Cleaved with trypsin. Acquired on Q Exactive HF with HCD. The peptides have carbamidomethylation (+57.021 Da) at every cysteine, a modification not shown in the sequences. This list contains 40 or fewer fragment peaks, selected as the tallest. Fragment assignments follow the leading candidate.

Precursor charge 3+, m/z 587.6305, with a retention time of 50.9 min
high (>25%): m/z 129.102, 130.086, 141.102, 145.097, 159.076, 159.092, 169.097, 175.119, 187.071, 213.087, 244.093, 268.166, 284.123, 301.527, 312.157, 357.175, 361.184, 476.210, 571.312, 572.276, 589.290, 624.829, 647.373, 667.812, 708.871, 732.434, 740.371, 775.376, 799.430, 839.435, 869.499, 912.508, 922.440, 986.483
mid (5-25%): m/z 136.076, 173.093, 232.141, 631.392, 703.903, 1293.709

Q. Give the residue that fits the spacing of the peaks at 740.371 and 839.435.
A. A residue mass of 99.068, that of valine (V), matches the observed gap of 99.064.

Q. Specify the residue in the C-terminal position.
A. Arginine (R)

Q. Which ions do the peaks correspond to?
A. Imm-W 159.09 | y1 175.12 | y2 232.14 | int(PAV) 268.17 | int(DPA) 284.12 | y3 361.18 | y4 476.21 | b6 572.28 | y5 589.29 | b8 740.37 | y6 775.38 | b9 839.44 | y7 922.44

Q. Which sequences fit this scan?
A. ARATGDPAVFWLDEGR (prob. 99%)

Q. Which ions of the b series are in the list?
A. b6, b8 and b9.

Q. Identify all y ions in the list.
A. y1, y2, y3, y4, y5, y6 and y7.